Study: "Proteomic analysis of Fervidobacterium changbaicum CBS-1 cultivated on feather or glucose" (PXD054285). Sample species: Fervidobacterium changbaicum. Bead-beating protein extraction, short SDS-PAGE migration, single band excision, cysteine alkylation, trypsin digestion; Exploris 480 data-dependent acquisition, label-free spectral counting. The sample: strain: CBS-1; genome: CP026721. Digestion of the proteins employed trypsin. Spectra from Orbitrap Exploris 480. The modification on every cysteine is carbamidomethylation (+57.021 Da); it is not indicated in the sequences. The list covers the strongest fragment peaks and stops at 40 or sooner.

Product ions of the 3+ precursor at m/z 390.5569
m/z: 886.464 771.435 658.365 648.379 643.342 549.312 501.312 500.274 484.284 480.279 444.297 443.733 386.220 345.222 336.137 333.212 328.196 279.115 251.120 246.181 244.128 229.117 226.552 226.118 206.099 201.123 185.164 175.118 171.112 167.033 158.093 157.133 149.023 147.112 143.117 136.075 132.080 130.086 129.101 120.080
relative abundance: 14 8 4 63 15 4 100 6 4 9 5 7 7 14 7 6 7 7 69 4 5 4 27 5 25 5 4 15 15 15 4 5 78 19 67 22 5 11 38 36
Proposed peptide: AVLDKYFSVK (confidence 99%)
PTMs: none | Chemical formula: C56H88N12O15 | Explained intensity: 37% | Bond coverage: 8 of 9 | Protein's organism: Fervidobacterium changbaicum
Assigned peaks: y1 147.112 | y2 246.181 | y3 333.212 | y4 480.279 | y5 643.342 | y6 771.435 | y6 2+ 386.220 | y7 886.464 | y7 2+ 443.733 | y8 2+ 500.274 | b2 171.112 | y1-H2O 129.101 | y1-NH3 130.086 | a2 143.117 | immonium F 120.080 | immonium Y 136.075
Likely also present: MFGVGIR/2 at m/z 390.22, with y1 175.118 | b2 279.115 | b3 336.137 | y3 345.222 | y5 501.312 | y6 648.379